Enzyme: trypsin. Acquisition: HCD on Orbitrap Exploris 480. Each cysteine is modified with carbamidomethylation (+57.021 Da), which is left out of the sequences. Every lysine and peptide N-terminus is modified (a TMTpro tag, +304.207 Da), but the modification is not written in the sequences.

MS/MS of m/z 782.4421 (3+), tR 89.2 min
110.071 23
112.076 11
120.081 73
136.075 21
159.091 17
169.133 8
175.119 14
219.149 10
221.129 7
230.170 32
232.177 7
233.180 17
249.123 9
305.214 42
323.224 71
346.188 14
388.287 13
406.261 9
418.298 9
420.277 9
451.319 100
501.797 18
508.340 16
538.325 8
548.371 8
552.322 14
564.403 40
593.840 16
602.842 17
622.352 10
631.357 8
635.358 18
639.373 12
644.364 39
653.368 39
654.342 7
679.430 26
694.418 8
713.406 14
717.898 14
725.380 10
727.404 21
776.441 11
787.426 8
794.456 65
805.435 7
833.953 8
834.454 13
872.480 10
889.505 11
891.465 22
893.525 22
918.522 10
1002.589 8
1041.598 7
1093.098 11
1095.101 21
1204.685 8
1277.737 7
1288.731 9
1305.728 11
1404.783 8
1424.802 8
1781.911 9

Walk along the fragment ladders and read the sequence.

Charge 3+ and m/z 782.4421 put the neutral mass of the precursor at 2344.304 Da.

y series, reading in from the C-terminus, initial value water plus a proton (19.018):
y1 451.319: +432.301 = K(+304.21)
y2 564.403: +113.084 = L/I
y3 679.430: +115.027 = D
y4 794.456: +115.026 = D
y5 893.525: +99.069 = V
From the final y ion to the whole peptide (MH+): 1451.79 = a gap, not read here

Here is the b series, read from the N-terminus and starting from a proton (1.007):
b? 889.505: +888.498 = a gap, not read here
b? 1002.589: +113.084 = L/I
b? 1204.685: +202.096 = a mass that would fit A + M, or T + T
b? 1305.728: +101.043 = T
b? 1781.911: +476.183 = a gap, not read here
Difference between MH+ less water and the last b ion: 545.39 = a mass that would fit K(+304.21) + L/I

Given the precursor mass, the b ion at 1305.728 and the y ion at 893.525 break bonds that are 147.07 apart: F

The steps fix [888.498]L[202.096]TFVDDLK, where a mass stands for residues that they leave open. L = Leu or Ile.

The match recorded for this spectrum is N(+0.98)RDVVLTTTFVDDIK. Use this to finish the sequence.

888.498 = (+304.21)-N(+0.98)RDVV (calculated 888.499)
202.096 = TT (calculated 202.095)
Peptide mass: 2344.314 Da (calculated).

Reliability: very strong, 98%
Marked peaks:
  120.081 immonium F
  221.129 TF-CO internal
  249.123 TF internal
  305.214 whole tag
  346.188 b3^2+
  451.319 y1
  501.797 b6^2+
  552.322 b7^2+
  564.403 y2
  593.840 b8-H2O^2+
  602.842 b8^2+
  644.364 b9-H2O^2+
  653.368 b9^2+
  679.430 y3
  717.898 b10-H2O^2+
  776.441 b11^2+
  794.456 y4
  833.953 b12^2+
  834.454 b12^2+ 13C
  872.480 b5-NH3
  889.505 b5
  891.465 b13^2+
  893.525 y5
  1002.589 b6
  1204.685 b8
  1277.737 a9
  1305.728 b9
  1781.911 b13